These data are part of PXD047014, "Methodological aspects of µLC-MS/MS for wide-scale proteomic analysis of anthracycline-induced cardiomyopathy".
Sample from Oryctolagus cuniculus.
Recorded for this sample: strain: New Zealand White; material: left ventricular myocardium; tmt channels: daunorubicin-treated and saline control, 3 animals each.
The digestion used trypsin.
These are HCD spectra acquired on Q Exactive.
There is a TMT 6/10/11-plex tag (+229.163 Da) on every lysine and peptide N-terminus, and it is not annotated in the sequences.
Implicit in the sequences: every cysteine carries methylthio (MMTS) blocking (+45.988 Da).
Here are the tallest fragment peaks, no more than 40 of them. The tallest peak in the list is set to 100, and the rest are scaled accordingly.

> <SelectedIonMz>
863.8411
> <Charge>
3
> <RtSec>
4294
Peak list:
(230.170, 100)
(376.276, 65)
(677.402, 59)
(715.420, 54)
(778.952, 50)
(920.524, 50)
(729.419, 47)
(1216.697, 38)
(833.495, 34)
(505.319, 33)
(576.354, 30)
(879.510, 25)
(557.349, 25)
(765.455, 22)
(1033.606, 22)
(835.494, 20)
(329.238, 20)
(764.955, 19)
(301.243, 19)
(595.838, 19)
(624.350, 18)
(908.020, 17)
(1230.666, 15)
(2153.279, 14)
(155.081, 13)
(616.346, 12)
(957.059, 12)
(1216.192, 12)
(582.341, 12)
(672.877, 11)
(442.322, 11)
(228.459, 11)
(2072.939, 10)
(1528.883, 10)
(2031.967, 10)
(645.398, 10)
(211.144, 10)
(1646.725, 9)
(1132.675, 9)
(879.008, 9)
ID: VLDRPGPPEGPIVISGVTAEK
Certainty: 99%
Also possible: none close
Calculated mass: 2588.4943 Da | Mass error: +2.8 ppm | Intensity explained: 72% | Cleavages seen: 15 of 20 | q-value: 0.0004 | Order not fixed by the main ion series: R4-P8, G16-V17
Interpreted peaks:
  155.081 internal PG
  211.144 internal PI
  230.170 cleaved tag
  301.243 a1
  329.238 b1
  376.276 y1
  442.322 b2
  505.319 y2
  557.349 b3
  576.354 y3
  595.838 b9++
  624.350 b10++
  672.877 b11++
  677.402 y4
  729.419 b12++
  778.952 b13++
  833.495 y6
  835.494 b14++
  879.008 b15++
  920.524 y7
  957.059 b17++
  1033.606 y8
  1132.675 y9
  1230.666 b10-NH3
  1528.883 y13